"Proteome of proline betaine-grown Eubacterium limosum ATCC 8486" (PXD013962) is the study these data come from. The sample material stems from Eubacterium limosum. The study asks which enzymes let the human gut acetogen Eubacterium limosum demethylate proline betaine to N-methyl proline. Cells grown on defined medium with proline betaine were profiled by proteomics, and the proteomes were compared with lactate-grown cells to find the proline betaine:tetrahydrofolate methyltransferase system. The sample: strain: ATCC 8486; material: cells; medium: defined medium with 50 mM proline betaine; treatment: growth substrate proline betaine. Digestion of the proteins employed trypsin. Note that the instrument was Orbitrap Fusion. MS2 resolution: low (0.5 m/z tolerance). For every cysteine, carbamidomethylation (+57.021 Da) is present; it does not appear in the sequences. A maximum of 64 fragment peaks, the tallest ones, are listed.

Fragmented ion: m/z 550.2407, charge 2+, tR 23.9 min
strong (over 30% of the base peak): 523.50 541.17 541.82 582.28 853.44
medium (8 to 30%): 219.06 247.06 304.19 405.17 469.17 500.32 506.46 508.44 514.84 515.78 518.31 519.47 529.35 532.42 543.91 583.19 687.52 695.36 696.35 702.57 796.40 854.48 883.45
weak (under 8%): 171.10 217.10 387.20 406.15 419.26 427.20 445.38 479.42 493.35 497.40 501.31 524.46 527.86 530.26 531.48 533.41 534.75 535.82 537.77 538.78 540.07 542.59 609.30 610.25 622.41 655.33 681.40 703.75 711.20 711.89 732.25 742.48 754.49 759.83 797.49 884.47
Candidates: {"DMGTIYDER": "99%"}
Chemical formula: C45H70N12O18S | Monoisotopic mass: 1098.4652 Da | Intensity explained: 51% | Cleavages seen: 5 of 8 | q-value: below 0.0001 | Neutral mass: 1098.467 Da | Order not shown by the fragments: D1-M2, D7-R9
Fragment matches: 219.06 a2, 247.06 b2, 304.19 y2 or b3, 387.20 b4-18, 405.17 b4, 406.15 b4 13C, 419.26 y3, 427.20 y7^2+, 500.32 b5-18, 501.31 b5-18 13C, 518.31 b5, 519.47 b5 13C, 541.17 precursor-18^2+, 582.28 y4, 583.19 y4 13C, 681.40 b6, 695.36 y5, 696.35 y5 13C, 796.40 y6, 797.49 y6 13C, 853.44 y7, 854.48 y7 13C